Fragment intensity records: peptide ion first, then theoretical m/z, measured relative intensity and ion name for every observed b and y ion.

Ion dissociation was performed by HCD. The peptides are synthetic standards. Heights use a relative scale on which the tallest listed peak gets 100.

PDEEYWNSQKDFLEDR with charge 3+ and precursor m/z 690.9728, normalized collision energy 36
175.119 | 89 y1
213.087 | 62 b2
290.146 | 41 y2
342.130 | 30 b3
419.188 | 34 y3
471.172 | 33 b4
532.273 | 37 y4
626.302 | 21 y10++
634.235 | 20 b5
679.341 | 100 y5
719.341 | 10 y11++
794.368 | 89 y6
800.873 | 11 y12++
820.315 | 9 b6
922.463 | 55 y7
987.429 | 9 y15++
1050.521 | 25 y8
1137.553 | 44 y9
1251.596 | 51 y10

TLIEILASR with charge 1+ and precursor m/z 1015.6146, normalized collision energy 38
175.119 | 38 y1
215.139 | 86 b2
262.151 | 11 y2
328.223 | 52 b3
333.188 | 11 y3
446.272 | 12 y4
457.266 | 100 b4
559.356 | 44 y5
570.350 | 25 b5
683.434 | 5 b6
688.399 | 5 y6
754.471 | 2 b7
801.483 | 3 y7
914.567 | 4 y8

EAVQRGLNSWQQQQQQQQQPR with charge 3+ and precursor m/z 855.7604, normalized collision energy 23
175.119 | 3 y1
201.087 | 3 b2
272.172 | 100 y2
400.230 | 40 y3
520.765 | 10 y8++
528.289 | 25 y4
584.794 | 11 y9++
635.320 | 5 b11++
648.824 | 18 y10++
656.347 | 25 y5
699.350 | 11 b12++
712.853 | 10 y11++
754.421 | 11 b7
763.379 | 16 b13++
784.406 | 29 y6
805.893 | 4 y12++
827.408 | 29 b14++
849.409 | 11 y13++
868.464 | 16 b8
891.438 | 20 b15++
906.430 | 5 y14++
912.465 | 27 y7
955.467 | 31 b16++
955.496 | 31 b9
1019.496 | 19 b17++
1040.523 | 21 y8
1069.534 | 3 y17++
1083.525 | 32 b18++
1141.575 | 14 b10
1147.555 | 66 b19++
1168.582 | 8 y9
1269.633 | 12 b11
1296.640 | 9 y10
1397.692 | 4 b12

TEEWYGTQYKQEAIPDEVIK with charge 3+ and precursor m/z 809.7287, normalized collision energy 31
147.113 | 12 y1
231.098 | 80 b2
260.197 | 17 y2
350.697 | 5 y6++
359.265 | 8 y3
360.140 | 53 b3
407.239 | 1 y7++
488.308 | 15 y4
546.219 | 11 b4
603.335 | 3 y5
635.356 | 6 y11++
700.388 | 100 y6
709.283 | 4 b5
716.888 | 2 y12++
766.304 | 1 b6
780.917 | 2 y13++
813.472 | 16 y7
831.441 | 5 y14++
859.952 | 28 y15++
884.509 | 19 y8
941.483 | 26 y16++
1013.551 | 14 y9
1034.523 | 17 y17++
1099.044 | 11 y18++
1141.610 | 11 y10
1158.474 | 1 b9
1269.705 | 6 y11
1432.768 | 3 y12